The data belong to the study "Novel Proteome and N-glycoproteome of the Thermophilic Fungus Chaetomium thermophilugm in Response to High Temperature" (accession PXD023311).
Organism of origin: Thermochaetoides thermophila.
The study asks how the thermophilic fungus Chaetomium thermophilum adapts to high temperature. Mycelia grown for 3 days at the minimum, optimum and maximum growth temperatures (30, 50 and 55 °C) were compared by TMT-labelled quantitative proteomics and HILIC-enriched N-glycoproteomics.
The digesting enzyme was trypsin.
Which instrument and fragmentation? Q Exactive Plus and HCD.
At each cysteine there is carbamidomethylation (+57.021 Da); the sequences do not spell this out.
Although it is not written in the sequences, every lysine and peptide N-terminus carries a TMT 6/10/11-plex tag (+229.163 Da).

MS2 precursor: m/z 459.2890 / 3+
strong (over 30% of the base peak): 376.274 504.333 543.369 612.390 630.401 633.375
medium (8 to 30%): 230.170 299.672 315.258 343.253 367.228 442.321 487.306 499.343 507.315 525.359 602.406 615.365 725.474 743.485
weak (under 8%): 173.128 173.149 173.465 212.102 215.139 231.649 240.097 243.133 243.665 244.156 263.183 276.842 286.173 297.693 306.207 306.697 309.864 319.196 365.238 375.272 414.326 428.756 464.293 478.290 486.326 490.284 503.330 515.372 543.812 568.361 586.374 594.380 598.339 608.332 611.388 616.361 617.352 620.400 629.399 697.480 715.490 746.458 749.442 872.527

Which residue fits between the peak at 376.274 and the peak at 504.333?
A residue mass of 128.059, that of glutamine (Q), matches the observed gap of 128.059.

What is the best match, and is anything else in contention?
IVTSIEQK
Match confidence: 0.98

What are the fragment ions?
* 630.40 = b4
* 376.27 = y1
* 504.33 = y2
* 612.39 = b4-H2O
* 633.38 = y3
* 543.37 = b3
* 487.31 = y2-NH3
* 230.17 = intact tag
* 343.25 = b1
* 442.32 = b2
* 615.37 = y3-H2O
* 525.36 = b3-H2O
* 743.49 = b5
* 602.41 = a4
* 725.47 = b5-H2O
* 315.26 = a1
* 715.49 = a5
* 244.16 = y2-NH3²⁺
* 872.53 = b6
* 486.33 = y2-H2O
* 215.14 = internal IE-CO
* 414.33 = a2
* 515.37 = a3
* 746.46 = y4
* 243.13 = internal IE